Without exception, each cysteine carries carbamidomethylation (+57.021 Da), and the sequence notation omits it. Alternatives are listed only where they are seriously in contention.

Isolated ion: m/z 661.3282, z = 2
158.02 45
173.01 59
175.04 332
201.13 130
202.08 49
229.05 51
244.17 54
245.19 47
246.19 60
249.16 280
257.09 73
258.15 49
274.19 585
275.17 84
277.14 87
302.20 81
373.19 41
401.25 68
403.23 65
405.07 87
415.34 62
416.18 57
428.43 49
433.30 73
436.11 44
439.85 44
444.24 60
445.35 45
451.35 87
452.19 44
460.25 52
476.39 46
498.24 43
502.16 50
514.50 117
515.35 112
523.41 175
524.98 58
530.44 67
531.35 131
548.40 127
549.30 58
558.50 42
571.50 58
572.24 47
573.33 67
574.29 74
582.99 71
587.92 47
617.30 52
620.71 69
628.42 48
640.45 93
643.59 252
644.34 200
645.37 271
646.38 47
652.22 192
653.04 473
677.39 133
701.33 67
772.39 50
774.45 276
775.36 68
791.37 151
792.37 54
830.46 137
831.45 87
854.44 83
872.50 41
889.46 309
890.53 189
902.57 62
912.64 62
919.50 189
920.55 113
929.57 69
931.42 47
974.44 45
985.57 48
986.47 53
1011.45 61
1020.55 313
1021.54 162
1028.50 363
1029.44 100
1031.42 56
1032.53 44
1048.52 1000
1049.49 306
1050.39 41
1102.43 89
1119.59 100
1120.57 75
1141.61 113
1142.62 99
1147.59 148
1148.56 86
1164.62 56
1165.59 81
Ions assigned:
* 175.04 = y1
* 274.19 = y2
* 403.23 = y3
* 645.37 = y5
* 774.45 = y6
* 889.46 = y7
* 523.41 = y8++
* 277.14 = b2
* 433.30 = b3
* 548.40 = b4
* 677.39 = b5
* 791.37 = b6
* 919.50 = b7
* 1048.52 = b8
* 1147.59 = b9
* 628.42 = y5-NH3
* 872.50 = y7-NH3
* 1028.50 = y8-NH3
* 1141.61 = y9-NH3
* 415.34 = b3-H2O
* 530.44 = b4-H2O
* 1031.42 = b8-NH3
* 249.16 = a2
* 1020.55 = a8
* 1119.59 = a9
* 531.35 = y4 or b4-NH3
* 652.22 = precursor-H2O++
* 549.30 = b4 iso1
* 646.38 = y5 iso1
* 775.36 = y6 iso1
* 792.37 = b6 iso1
* 890.53 = y7 iso1
* 920.55 = b7 iso1
* 1029.44 = y8-NH3 iso1
* 1032.53 = b8-NH3 iso1
* 1049.49 = b8 iso1
* 1142.62 = y9-NH3 iso1
* 1148.56 = b9 iso1
Candidate: YLRDENQEVR (99%)
Modified residues: none | Precursor mass error: -0.3 ppm | Share of listed intensity explained: 59% | Backbone bonds with an ion: 8 of 9 | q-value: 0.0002 | Order taken from the database: Y1-L2

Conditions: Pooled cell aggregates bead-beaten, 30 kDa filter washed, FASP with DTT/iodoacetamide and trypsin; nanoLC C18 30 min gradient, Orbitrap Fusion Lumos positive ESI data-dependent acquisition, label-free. Recorded for this sample: organism: enrichment culture (Acetobacterium wieringae and Comamonas sp.); material: cells; medium: H2/bicarbonate minimal medium; treatment: isoprene; time: 10 days. Digestion of the proteins employed trypsin. For these measurements the instrument was Orbitrap Fusion Lumos and fragmentation was done by HCD. Fragments were measured at unit resolution, so match them within 0.5 m/z.